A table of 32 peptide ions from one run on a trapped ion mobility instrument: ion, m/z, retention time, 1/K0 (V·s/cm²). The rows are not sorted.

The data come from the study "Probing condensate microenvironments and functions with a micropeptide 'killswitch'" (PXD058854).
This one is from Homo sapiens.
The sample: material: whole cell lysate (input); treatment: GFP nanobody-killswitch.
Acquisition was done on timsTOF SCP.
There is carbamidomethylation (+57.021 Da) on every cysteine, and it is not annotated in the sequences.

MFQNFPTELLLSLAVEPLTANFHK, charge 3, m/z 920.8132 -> 1/K0 1.159, RT 64.0 min
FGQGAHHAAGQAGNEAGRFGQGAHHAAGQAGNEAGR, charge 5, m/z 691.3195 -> 1/K0 0.928, RT 15.2 min
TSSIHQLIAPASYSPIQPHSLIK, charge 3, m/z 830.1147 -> 1/K0 1.040, RT 41.0 min
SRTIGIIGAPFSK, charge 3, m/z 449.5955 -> 1/K0 0.749, RT 35.6 min
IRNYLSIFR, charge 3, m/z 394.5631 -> 1/K0 0.729, RT 38.9 min
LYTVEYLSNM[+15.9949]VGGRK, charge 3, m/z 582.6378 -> 1/K0 0.844, RT 42.8 min
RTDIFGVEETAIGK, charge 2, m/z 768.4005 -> 1/K0 1.037, RT 36.1 min
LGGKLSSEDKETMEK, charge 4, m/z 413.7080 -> 1/K0 0.759, RT 13.7 min
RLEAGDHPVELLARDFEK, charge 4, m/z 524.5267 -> 1/K0 0.834, RT 35.5 min
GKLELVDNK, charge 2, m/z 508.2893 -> 1/K0 0.842, RT 17.5 min
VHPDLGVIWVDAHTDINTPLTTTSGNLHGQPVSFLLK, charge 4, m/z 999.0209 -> 1/K0 1.119, RT 55.3 min
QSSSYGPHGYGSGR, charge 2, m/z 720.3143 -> 1/K0 0.989, RT 12.2 min
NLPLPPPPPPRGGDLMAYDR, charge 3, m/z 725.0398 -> 1/K0 0.889, RT 40.9 min
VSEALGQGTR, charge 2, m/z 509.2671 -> 1/K0 0.832, RT 13.6 min
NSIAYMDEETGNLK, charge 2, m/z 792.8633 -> 1/K0 1.027, RT 29.5 min
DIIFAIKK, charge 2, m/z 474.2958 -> 1/K0 0.823, RT 32.8 min
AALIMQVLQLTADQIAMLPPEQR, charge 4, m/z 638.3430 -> 1/K0 0.897, RT 64.1 min
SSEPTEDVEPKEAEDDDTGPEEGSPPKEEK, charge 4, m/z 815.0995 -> 1/K0 0.995, RT 18.0 min
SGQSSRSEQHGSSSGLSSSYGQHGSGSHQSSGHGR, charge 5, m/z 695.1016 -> 1/K0 0.959, RT 10.8 min
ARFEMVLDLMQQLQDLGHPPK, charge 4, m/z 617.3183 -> 1/K0 0.838, RT 61.9 min
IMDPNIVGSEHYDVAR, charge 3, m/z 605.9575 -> 1/K0 0.921, RT 31.3 min
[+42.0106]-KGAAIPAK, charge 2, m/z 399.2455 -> 1/K0 0.781, RT 14.4 min
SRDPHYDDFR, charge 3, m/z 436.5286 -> 1/K0 0.782, RT 13.9 min
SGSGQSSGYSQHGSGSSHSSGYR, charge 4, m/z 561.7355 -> 1/K0 0.867, RT 10.8 min
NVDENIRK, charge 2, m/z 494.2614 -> 1/K0 0.814, RT 11.3 min
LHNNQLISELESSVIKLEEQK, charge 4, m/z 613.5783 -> 1/K0 0.899, RT 54.7 min
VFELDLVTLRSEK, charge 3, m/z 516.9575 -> 1/K0 0.792, RT 44.4 min
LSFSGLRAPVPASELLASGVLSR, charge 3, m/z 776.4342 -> 1/K0 0.932, RT 54.5 min
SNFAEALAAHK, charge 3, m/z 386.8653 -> 1/K0 0.707, RT 25.2 min
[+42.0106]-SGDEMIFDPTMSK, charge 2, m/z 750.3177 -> 1/K0 1.021, RT 43.9 min
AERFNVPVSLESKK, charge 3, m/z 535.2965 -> 1/K0 0.817, RT 27.9 min
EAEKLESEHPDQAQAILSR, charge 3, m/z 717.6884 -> 1/K0 0.905, RT 24.2 min